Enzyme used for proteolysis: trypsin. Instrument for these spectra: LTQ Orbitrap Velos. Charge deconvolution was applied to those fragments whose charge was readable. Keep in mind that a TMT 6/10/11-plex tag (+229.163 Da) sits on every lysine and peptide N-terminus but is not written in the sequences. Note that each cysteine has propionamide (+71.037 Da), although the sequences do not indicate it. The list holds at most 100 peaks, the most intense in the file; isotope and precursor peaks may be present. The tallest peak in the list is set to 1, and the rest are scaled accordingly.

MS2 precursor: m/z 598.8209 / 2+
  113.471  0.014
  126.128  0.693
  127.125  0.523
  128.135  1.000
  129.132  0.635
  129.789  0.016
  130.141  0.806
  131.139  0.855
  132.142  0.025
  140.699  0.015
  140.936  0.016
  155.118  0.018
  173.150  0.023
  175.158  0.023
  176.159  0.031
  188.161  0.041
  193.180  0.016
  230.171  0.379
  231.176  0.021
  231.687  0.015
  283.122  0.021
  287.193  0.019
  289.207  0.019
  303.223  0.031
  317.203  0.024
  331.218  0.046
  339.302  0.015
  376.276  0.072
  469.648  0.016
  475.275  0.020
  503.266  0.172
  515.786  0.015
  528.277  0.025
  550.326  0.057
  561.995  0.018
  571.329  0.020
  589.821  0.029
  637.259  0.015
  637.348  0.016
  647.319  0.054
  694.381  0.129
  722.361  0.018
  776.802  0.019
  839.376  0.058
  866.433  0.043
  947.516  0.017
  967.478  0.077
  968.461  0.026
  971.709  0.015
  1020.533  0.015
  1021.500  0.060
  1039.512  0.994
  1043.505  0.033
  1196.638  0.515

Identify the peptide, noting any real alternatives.
TGDGSCK - fairly high

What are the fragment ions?
y1 376.28; y2 550.33; y3 637.35; y4 694.38; y6 866.43; b1 331.22; b3 503.27; b5 647.32; a1 303.22; a3 475.28; p-H2O²⁺ 589.82; p 1196.64; whole tag 230.17; tag reporter 126.13; tag reporter 127.13; tag reporter 128.14; tag reporter 129.13; tag reporter 130.14; tag reporter 131.14; tag reporter iso1 132.14; whole tag iso1 231.18

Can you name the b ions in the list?
b1, b3 and b5.